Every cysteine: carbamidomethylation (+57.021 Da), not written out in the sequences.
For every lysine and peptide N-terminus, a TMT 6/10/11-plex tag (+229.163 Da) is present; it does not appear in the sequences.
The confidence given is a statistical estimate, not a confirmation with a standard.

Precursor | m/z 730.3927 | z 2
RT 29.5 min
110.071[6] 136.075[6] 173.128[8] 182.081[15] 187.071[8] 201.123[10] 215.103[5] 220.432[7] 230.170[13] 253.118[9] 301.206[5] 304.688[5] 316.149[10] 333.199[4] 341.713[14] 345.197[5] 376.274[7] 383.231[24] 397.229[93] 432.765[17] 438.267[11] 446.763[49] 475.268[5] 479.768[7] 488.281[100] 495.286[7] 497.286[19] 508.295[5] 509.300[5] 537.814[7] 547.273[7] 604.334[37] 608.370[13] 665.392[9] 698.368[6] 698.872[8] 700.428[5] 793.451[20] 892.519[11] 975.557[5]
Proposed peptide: AHGLGQVTVDAY (high)
Formula: C62[13C]4H103N16[15N]O20; Calculated mass: 1458.7670 Da; Bond coverage: 10 of 11; Species: Oceanidesulfovibrio marinus
Assignments: 182.081 [y1] | 253.118 [y2] | 301.206 [b1] | 438.267 [b2] | 495.286 [b3] | 608.370 [b4] | 665.392 [b5] | 793.451 [b6] | 397.229 [b6++] | 892.519 [b7] | 446.763 [b7++] | 497.286 [b8++] | 604.334 [b10++] | 975.557 [b8-H2O] | 488.281 [b8-H2O++] | 537.814 [b9-H2O++] | 173.128 [internal-VT-CO] | 187.071 [internal-DA] | 201.123 [internal-VT] | 215.103 [internal-VD] | 316.149 [internal-TVD] | 110.071 [imm(H)] | 136.075 [imm(Y)] | 230.170 [whole tag]

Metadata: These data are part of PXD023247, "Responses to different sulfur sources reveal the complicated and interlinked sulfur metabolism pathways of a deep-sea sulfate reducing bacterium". The material is from Oceanidesulfovibrio marinus. Conditions of this sample: run type: fraction series; strain: CS1; material: cells. Digestion was done with trypsin. Acquisition details: instrument Q Exactive Plus, fragmentation HCD.